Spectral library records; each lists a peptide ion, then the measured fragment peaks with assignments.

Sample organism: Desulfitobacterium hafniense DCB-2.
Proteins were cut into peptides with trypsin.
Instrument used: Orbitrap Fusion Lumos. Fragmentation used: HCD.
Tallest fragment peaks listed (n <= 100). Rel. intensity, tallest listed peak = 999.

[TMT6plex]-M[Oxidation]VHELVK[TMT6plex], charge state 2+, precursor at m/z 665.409
110.072[58] <H immonium>
158.137[17]
159.134[15]
173.151[15]
175.158[11]
176.161[25]
178.251[86]
186.154[12]
188.161[24]
230.172[246] <cleaved tag>
230.179[17]
237.136[17]
239.116[10]
260.207[14]
267.111[31]
273.215[16]
285.215[44]
288.239[12]
313.210[104]
358.269[132] <y1-H2O>
362.185[15]
366.181[14] <internal VHE>
376.279[193] <y1>
377.209[66] <b1>
384.284[52]
412.279[102] <b2-CH4SO>
427.772[23] <y5^2>
448.284[17] <a2>
453.283[10]
475.349[113] <y2>
476.279[30] <b2>
477.307[12] <y6^2>
479.265[29] <internal VHEL>
495.329[42]
521.344[47]
529.359[13]
549.340[99] <b3-CH4SO>
588.433[147] <y3>
612.385[41]
624.403[19]
633.409[999] <p-CH4SO^2>
634.339[15]
642.445[33]
650.388[36]
657.896[24]
678.383[145] <b4-CH4SO>
699.467[26] <y4-H2O>
717.477[137] <y4>
742.381[23] <b4>
763.472[19]
772.483[35]
779.505[30]
791.468[119] <b5-CH4SO>
854.537[140] <y5>
855.469[20] <b5>
862.542[14]
890.537[86] <b6-CH4SO>
908.545[17]
953.606[83] <y6>
1036.644[59]
1078.654[10]
1089.670[14]
1090.659[21]
1093.662[17]
1107.683[210]
1111.688[107]
1171.681[20]
1172.680[29]
Estimated confidence: near certain, 99%

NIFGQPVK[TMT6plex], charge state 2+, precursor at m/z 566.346
101.072[51] <Q immonium>
120.082[180] <F immonium>
141.104[47]
155.119[96]
169.062[12]
169.135[30] <internal PV-CO>
177.104[23] <internal FG-CO>
178.251[17]
183.115[75]
186.089[32] <internal GQ>
197.130[11] <internal PV>
200.141[730] <a2>
205.099[71] <internal FG>
209.094[12]
222.126[79]
228.136[203] <b2>
230.172[105] <cleaved tag>
233.167[15] <internal IF-CO>
243.152[15]
261.162[13] <internal IF>
286.705[55]
305.164[14]
316.169[25]
328.169[11]
330.184[11]
333.159[63] <internal FGQ>
341.730[39]
343.143[12]
345.195[15]
357.195[22] <b3-H2O>
358.180[14] <b3-NH3>
375.206[72] <b3>
376.280[391] <y1>
414.275[11]
415.274[12]
456.228[16]
475.349[120] <y2>
485.333[24]
554.392[12] <y3-H2O>
572.402[999] <y3>
682.451[22] <y4-H2O>
683.435[60] <y4-NH3>
700.461[21] <y4>
740.456[38] <y5-NH3>
757.483[152] <y5>
887.526[16] <y6-NH3>
904.552[131] <y6>
Estimated confidence: near certain, 99%